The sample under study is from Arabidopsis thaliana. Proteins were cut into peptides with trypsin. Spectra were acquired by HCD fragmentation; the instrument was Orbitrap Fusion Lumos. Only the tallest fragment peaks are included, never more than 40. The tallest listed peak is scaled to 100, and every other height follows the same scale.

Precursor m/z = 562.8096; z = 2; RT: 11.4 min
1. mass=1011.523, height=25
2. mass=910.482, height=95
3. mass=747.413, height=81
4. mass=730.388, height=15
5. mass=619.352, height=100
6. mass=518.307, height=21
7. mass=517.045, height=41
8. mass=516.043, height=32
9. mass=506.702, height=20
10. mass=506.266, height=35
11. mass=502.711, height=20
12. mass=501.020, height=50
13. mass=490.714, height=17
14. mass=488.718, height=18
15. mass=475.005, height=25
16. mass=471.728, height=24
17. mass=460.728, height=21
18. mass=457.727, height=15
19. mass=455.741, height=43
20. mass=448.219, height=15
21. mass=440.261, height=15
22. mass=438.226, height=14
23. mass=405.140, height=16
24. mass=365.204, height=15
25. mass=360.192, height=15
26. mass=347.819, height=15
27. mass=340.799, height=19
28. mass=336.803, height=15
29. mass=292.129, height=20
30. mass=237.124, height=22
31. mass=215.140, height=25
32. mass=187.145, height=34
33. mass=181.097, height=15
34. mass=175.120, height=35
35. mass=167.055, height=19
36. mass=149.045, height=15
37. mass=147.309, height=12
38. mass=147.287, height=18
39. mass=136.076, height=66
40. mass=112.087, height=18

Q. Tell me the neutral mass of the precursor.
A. Evaluating 2 × (m/z − 1.00728) gives 1123.605 Da.

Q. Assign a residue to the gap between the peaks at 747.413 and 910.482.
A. Observed 163.069, residue mass 163.063, matched to tyrosine (Y).

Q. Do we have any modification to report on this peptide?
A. None.

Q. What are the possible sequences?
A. LTYQTTNKR 99%

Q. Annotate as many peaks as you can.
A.
- immonium R-NH3, 112.087
- immonium Y, 136.076
- y1, 175.120
- a2, 187.145
- b2, 215.140
- internal-YQ, 292.129
- b3-H2O, 360.192
- y6-H2O++, 365.204
- y7++, 455.741
- b4, 506.266
- y4, 518.307
- y5, 619.352
- y6-NH3, 730.388
- y6, 747.413
- y7, 910.482
- y8, 1011.523

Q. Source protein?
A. Large ribosomal subunit protein eL34x (RPL34C, Q9LJW6), residues 30 to 38; number of other genes with the same peptide: 2.

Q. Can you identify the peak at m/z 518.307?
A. m/z 518.307 represents y4, namely the last 4 residues (TNKR), charge 1+.

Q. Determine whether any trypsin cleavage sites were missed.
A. Missed sites: 1, after K8.